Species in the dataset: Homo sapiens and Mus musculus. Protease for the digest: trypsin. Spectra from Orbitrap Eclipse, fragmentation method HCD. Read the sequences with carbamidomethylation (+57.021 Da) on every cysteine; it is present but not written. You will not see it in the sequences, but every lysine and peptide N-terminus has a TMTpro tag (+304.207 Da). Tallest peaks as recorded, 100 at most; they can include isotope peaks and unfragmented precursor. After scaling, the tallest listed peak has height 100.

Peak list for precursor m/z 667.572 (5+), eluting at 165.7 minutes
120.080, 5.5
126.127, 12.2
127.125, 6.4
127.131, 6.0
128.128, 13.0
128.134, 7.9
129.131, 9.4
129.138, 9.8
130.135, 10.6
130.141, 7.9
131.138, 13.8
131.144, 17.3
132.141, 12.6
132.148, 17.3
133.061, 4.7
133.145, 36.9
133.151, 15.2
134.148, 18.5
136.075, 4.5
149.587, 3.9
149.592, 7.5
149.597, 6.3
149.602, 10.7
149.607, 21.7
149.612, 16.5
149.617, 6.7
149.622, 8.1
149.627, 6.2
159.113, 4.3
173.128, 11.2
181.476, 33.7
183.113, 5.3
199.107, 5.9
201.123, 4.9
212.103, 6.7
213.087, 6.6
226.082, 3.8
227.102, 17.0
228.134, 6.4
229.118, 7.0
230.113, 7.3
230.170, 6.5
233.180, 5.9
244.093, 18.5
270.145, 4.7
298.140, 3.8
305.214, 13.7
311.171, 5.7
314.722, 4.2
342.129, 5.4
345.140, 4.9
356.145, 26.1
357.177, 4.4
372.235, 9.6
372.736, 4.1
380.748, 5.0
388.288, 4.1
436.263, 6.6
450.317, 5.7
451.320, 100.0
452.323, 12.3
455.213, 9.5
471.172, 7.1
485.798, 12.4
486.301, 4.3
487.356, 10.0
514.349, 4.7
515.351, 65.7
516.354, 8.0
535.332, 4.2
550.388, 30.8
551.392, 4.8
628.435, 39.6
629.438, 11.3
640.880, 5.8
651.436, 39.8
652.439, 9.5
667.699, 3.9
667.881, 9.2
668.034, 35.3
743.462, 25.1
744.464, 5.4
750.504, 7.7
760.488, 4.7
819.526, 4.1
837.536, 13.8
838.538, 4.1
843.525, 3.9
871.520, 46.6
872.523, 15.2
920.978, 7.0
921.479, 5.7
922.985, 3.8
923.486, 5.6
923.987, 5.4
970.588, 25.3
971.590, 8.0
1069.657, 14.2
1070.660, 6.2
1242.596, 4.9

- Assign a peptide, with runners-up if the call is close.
  PLIDQVVQTALSETQDPEEVSVTVK
Conf.: near certain, 99%

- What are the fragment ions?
  126.127  reporter
127.125  reporter
127.131  reporter
128.128  reporter
128.134  reporter
129.131  reporter
129.138  reporter
130.135  reporter
130.141  reporter
131.138  reporter
131.144  reporter
132.141  reporter
132.148  reporter
133.145  reporter
133.151  reporter
134.148  reporter
173.128  internal LS-CO
183.113  internal LS-H2O
199.107  internal PE-CO
201.123  internal LS
212.103  internal QT-H2O
213.087  internal DP
227.102  internal PE
228.134  internal QV
229.118  internal ID
230.113  internal QT
244.093  internal DQ
305.214  whole tag
342.129  internal DPE
345.140  internal TQD
356.145  internal PEE
357.177  internal IDQ
451.320  y1
452.323  y1 M+1
455.213  internal PEEV
471.172  internal DPEE
487.356  a2
515.351  b2
516.354  b2 M+1
550.388  y2
551.392  y2 M+1
628.435  b3
629.438  b3 M+1
651.436  y3
652.439  y3 M+1
743.462  b4
744.464  b4 M+1
750.504  y4
819.526  y5-H2O
837.536  y5
838.538  y5 M+1
843.525  a5
871.520  b5
872.523  b5 M+1
970.588  b6
971.590  b6 M+1
1069.657  b7
1070.660  b7 M+1

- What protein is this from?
  Clathrin heavy chain 1 (CLTC, Q00610, Homo sapiens), residues 969 to 993; the same sequence is also encoded elsewhere (other genes: 2).

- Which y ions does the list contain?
  y1, y2, y3, y4 and y5.

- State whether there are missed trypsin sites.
  None.